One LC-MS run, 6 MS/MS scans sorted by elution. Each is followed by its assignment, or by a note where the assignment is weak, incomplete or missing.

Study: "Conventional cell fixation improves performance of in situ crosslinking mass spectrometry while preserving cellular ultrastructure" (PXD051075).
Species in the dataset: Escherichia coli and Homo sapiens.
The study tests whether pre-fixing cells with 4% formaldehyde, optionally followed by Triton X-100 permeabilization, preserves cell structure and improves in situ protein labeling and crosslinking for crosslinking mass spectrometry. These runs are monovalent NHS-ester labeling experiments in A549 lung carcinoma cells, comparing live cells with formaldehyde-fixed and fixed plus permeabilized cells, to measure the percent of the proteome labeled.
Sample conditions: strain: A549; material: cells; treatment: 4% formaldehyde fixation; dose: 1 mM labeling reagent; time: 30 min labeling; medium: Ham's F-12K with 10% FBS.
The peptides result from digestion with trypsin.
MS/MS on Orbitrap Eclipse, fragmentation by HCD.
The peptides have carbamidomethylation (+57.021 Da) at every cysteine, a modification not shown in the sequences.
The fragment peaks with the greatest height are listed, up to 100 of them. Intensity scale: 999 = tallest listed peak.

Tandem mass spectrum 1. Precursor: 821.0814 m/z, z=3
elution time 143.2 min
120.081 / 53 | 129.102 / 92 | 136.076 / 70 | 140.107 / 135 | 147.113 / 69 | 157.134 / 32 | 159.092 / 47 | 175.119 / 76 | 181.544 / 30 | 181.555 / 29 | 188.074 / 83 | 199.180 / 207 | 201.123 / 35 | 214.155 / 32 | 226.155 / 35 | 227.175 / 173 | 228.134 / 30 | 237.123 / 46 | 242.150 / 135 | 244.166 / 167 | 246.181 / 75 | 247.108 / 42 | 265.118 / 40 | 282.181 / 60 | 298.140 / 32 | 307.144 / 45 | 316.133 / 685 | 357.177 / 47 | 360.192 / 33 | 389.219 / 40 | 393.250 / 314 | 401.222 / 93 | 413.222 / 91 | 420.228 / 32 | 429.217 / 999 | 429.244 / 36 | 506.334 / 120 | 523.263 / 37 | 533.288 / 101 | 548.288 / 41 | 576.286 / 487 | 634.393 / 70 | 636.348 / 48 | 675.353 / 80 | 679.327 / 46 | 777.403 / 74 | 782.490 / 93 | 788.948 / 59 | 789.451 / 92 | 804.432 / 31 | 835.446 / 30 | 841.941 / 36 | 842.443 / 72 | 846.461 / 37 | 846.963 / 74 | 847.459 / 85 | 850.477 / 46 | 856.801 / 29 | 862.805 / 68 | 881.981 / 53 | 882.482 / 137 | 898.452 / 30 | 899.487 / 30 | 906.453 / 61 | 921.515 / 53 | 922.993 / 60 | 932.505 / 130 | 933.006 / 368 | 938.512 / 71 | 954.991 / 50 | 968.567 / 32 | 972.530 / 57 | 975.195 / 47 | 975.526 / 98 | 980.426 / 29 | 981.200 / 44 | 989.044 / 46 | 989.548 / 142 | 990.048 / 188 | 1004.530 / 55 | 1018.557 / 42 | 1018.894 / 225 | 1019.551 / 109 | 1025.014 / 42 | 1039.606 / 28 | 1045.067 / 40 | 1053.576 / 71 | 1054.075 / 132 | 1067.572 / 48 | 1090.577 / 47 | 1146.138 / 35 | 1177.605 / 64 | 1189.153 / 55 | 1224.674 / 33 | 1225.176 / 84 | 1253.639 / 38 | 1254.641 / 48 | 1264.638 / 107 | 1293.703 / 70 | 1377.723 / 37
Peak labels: y1 147.113 | y2 244.166 | y10 1067.572 | y12 1253.639 | y16++ 841.941 | b3 413.222 | y1-H2O 129.102 | y2-H2O 226.155 | y17-H2O++ 898.452 | F immonium 120.081 | y16++ 13C 842.443 | y12 13C 1254.641
Peptide call: MPK[Propionyl]FSMPGFKGEGPEVDVNLPK via the M+1 peak, low, 40%

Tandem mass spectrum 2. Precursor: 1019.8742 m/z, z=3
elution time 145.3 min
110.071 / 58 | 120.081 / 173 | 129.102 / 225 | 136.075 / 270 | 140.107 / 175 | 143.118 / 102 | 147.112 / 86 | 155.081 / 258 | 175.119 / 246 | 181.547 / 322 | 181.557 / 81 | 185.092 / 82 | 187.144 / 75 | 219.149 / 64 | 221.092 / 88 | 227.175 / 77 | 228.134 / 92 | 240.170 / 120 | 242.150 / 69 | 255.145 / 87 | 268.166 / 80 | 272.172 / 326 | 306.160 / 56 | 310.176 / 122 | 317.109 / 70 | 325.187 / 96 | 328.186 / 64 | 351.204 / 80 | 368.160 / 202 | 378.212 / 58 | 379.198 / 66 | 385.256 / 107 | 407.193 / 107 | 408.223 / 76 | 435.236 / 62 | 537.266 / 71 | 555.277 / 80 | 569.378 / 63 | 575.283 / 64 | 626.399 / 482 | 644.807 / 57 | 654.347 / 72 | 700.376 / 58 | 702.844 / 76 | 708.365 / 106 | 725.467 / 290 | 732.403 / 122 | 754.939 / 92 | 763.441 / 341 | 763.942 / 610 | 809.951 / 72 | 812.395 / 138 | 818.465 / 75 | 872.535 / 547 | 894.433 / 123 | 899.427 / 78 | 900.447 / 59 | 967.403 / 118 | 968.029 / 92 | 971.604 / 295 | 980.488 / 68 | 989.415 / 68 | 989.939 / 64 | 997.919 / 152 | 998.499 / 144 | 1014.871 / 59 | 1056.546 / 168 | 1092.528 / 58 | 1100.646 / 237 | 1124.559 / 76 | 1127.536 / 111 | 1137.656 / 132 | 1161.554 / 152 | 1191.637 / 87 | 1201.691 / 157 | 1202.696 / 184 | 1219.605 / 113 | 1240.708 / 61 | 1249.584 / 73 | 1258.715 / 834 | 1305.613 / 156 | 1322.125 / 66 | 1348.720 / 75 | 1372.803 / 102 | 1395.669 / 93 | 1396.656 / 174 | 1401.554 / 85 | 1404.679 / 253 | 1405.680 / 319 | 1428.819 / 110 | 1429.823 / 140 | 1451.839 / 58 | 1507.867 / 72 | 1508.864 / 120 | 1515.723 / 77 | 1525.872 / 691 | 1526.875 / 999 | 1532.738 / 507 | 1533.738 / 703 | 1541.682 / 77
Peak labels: y1 175.119 | y2 272.172 | y3 385.256 | y4 569.378 | y5 626.399 | y6 725.467 | y7 872.535 | y8 971.604 | y9 1100.646 | y10 1201.691 | y11 1258.715 | y13 1428.819 | y14 1525.872 | y14++ 763.441 | b8 812.395 | b9 899.427 | b10 998.499 | b11 1161.554 | b13 1305.613 | b14 1404.679 | b14++ 702.844 | b15 1532.738 | b18++ 900.447 | y2-NH3 255.145 | y11-H2O 1240.708 | y14-H2O 1507.867 | y15-H2O++ 818.465 | b10-H2O 980.488 | b15-NH3 1515.723 | internal GP 155.081 | internal YG 221.092 | internal VQ 228.134 | internal GK[Propionyl] 242.150 | internal PGI 268.166 | internal VQP 325.187 | internal PPPD 407.193 | internal PGIGTE 555.277 | F immonium 120.081 | Y immonium 136.075 | y14++ 13C 763.942 | y10 13C 1202.696 | b14 13C 1405.680 | y13 13C 1429.823 | y14-H2O 13C 1508.864 | y14 13C 1526.875 | b15 13C 1533.738
Peptide call: KYGGPPPDSVYSGVQPGIGTEVFVGK[Propionyl]IPR, high, 90%

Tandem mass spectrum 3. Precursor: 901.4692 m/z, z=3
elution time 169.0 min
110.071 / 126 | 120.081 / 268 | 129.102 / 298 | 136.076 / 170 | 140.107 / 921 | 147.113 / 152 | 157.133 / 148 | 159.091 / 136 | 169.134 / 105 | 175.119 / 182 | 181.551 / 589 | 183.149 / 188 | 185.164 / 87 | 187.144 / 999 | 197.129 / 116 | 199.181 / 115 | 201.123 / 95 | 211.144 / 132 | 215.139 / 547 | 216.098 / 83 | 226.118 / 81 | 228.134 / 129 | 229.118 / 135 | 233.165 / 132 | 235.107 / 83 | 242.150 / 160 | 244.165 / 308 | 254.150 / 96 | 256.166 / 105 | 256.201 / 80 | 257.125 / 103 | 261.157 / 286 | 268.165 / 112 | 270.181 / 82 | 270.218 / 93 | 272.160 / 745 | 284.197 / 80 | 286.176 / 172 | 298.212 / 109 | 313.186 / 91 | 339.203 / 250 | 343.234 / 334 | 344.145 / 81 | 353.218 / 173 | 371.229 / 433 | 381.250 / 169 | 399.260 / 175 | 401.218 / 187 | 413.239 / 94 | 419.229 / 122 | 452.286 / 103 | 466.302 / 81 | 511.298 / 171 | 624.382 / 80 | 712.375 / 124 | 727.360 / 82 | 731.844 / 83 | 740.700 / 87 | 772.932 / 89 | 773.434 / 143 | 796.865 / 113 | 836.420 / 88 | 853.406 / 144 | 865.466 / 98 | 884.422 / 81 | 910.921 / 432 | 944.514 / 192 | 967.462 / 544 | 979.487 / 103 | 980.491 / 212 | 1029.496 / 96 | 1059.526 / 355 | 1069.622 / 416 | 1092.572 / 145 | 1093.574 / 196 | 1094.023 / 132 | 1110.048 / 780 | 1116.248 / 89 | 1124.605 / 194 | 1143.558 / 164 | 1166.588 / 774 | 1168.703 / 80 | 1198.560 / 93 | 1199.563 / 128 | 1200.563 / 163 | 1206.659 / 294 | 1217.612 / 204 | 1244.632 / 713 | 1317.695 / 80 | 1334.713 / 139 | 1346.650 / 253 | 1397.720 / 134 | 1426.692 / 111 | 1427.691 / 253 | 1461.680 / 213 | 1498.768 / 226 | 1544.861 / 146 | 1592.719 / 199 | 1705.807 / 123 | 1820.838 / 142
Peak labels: y1 147.113 | y2 261.157 | y8 944.514 | y11 1217.612 | y12 1346.650 | y13 1461.680 | y14 1592.719 | y14++ 796.865 | y15 1705.807 | y15++ 853.406 | y16 1820.838 | y16++ 910.921 | y17++ 967.462 | y19++ 1110.048 | y20++ 1166.588 | y22++ 1244.632 | b2 215.139 | b3 272.160 | b4 371.229 | y1-H2O 129.102 | y10-NH3 1143.558 | b2-H2O 197.129 | b3-H2O 254.150 | b4-H2O 353.218 | b5-H2O 466.302 | a2 187.144 | a3 244.165 | a4 343.234 | internal LD-CO 201.123 | internal LD 229.118 | internal TK[Propionyl]-H2O 268.165 | internal IGV 270.181 | internal K[Propionyl]L-CO 270.218 | internal TK[Propionyl] 286.176 | internal K[Propionyl]L 298.212 | internal ITK[Propionyl]-H2O 381.250 | internal ITK[Propionyl] 399.260 | internal K[Propionyl]LD 413.239
Peptide call: TIGVITK[Propionyl]LDLMDEGTDARDVLENK, high, 90%

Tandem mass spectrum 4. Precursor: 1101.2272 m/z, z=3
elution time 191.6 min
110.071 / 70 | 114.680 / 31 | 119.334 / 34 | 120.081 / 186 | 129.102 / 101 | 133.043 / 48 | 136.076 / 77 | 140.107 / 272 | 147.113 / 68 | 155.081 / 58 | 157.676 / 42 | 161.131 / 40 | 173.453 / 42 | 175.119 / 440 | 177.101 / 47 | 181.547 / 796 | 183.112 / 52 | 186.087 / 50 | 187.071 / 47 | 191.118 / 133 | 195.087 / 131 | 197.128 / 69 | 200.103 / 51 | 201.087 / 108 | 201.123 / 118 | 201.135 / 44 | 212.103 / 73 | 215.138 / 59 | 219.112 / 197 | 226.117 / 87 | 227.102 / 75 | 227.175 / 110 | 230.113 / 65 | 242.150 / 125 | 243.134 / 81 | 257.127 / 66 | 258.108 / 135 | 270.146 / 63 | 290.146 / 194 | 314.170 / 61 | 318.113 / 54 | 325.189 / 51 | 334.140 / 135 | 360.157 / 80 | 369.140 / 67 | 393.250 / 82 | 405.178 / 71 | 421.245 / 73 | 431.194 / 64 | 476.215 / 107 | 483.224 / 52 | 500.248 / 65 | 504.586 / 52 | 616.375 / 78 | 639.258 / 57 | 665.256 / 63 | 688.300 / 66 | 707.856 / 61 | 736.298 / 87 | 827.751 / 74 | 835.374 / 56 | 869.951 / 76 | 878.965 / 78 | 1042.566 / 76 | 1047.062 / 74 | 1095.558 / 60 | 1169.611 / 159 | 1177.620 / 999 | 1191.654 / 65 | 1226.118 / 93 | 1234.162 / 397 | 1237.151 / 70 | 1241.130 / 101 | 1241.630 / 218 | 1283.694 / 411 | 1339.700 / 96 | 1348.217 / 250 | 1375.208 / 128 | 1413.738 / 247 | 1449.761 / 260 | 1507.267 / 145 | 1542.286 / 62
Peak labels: y1 175.119 | y22++ 1177.620 | y23++ 1234.162 | y24++ 1283.694 | y25++ 1348.217 | y26++ 1413.738 | y29++ 1542.286 | b2 219.112 | b3 290.146 | b4 405.178 | b5 476.215 | b7 736.298 | b8 835.374 | y16-NH3++ 869.951 | y25-NH3++ 1339.700 | a2 191.118 | p-NH3+++ 1095.558 | internal IS-H2O 183.112 | internal NA 186.087 | internal AD 187.071 | internal TL-H2O 197.128 | internal AE 201.087 | internal IS 201.123 | internal NP 212.103 | internal TL 215.138 | internal AGL 242.150 | internal EL 243.134 | internal ADA 258.108 | internal LAE 314.170 | internal DAM 318.113 | internal LNP 325.189 | internal FAD 334.140 | internal MEV 360.157 | internal AMEV 431.194 | F immonium 120.081
Peptide call: AFADAMEVIPSTLAENAGLNPISTVTELRN[Deamidated]R, moderate, 70%; alternatively AFADAMEVIPSTLAEN[Deamidated]AGLNPISTVTELRNR, very low, 10%; alternatively AFADAMEVIPSTLAENAGLN[Deamidated]PISTVTELRNR, very low, 5%

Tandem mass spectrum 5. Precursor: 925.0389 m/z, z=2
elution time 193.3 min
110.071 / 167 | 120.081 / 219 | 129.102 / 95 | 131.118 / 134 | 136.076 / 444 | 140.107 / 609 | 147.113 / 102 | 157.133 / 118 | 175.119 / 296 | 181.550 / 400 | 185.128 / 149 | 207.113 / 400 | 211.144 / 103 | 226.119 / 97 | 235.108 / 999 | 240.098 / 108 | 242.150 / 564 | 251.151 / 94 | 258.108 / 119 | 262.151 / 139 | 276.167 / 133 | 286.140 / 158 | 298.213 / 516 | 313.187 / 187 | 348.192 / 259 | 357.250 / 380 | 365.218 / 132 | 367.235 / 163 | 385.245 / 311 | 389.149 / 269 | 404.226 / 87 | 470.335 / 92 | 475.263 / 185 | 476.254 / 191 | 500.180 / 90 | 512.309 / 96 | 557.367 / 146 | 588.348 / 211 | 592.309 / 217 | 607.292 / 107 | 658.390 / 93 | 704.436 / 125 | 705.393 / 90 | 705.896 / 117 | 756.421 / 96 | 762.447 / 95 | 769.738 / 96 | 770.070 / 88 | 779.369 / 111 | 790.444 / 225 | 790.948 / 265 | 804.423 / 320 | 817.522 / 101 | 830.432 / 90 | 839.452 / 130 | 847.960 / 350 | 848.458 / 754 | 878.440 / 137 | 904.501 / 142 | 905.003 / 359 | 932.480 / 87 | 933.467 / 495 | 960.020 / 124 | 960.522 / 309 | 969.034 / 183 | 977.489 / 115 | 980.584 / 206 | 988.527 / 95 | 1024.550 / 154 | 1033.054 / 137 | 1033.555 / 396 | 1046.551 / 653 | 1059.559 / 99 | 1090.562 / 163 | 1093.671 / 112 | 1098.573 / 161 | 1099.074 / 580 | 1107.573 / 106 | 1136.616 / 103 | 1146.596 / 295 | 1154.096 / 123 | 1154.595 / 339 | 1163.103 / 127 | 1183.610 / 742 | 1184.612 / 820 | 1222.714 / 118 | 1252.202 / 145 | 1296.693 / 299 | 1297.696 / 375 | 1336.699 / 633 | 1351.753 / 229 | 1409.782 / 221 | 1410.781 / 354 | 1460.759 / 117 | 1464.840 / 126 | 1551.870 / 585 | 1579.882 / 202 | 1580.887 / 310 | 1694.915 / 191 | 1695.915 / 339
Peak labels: y1 147.113 | y3 357.250 | y4 470.335 | y5 557.367 | y6 704.436 | y7 817.522 | y8 980.584 | y9 1093.671 | y10 1222.714 | y11 1351.753 | y12 1464.840 | y13 1551.870 | b2 298.213 | b3 385.245 | b6 756.421 | y1-H2O 129.102 | b3-H2O 367.235 | F immonium 120.081 | Y immonium 136.076
Peptide call: IK[Propionyl]SLEEIYLFSLPIK, high, 90%

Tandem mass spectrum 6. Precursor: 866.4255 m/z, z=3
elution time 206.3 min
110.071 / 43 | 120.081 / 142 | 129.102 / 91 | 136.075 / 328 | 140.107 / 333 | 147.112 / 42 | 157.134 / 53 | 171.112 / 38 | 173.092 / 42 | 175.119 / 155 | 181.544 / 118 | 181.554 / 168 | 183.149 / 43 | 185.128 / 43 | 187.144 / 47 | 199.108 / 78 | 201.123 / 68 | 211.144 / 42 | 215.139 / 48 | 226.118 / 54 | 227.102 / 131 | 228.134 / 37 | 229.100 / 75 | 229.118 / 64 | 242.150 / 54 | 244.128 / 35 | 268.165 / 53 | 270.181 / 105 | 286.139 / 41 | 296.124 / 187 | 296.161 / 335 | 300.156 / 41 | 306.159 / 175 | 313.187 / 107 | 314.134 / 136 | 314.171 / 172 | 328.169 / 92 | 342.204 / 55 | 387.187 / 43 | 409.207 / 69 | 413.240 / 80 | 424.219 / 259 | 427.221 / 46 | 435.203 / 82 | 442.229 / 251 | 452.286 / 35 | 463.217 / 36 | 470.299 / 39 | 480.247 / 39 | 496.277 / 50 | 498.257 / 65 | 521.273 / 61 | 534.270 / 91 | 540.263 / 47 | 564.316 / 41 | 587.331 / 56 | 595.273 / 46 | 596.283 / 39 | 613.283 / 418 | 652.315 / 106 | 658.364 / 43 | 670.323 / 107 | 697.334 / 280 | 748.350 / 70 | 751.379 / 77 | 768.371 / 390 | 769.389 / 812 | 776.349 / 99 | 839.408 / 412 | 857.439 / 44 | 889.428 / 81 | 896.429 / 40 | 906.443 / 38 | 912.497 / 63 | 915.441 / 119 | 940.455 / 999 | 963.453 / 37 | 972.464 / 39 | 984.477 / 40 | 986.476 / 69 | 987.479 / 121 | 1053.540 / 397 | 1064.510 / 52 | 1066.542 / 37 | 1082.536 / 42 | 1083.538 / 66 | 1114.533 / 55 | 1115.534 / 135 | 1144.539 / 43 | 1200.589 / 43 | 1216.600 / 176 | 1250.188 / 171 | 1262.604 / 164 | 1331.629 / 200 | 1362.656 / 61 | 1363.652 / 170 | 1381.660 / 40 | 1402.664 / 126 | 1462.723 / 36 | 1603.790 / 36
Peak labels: y1 175.119 | y2 306.159 | y3 435.203 | y4 534.270 | y5 697.334 | y6 768.371 | y7 839.408 | y8 940.455 | y9 1053.540 | y10 1216.600 | y11 1331.629 | y12 1402.664 | b2 314.171 | b3 442.229 | b5 670.323 | b6 769.389 | b12 1381.660 | b2-H2O 296.161 | b3-H2O 424.219 | b4-H2O 521.273 | b5-H2O 652.315 | b6-H2O 751.379 | b9-H2O 1064.510 | b12-H2O 1363.652 | b16-H2O++ 906.443 | internal LA-CO 157.134 | internal TA 173.092 | internal LA 185.128 | internal IT-CO 187.144 | internal PE-CO 199.108 | internal SL 201.123 | internal IT 215.139 | internal QP 226.118 | internal PE 227.102 | internal PM 229.100 | internal VE 229.118 | internal TAA 244.128 | internal PES-H2O 296.124 | internal LAD 300.156 | internal K[Propionyl]Q 313.187 | internal PES 314.134 | internal PMV 328.169 | internal SLAD 387.187 | internal PESL 427.221 | internal LADY 463.217 | internal PESLA 498.257 | internal PESLAD 613.283 | Y immonium 136.075
Peptide call: EK[Propionyl]QPMVPESLADYITAAYVEMR, high, 90%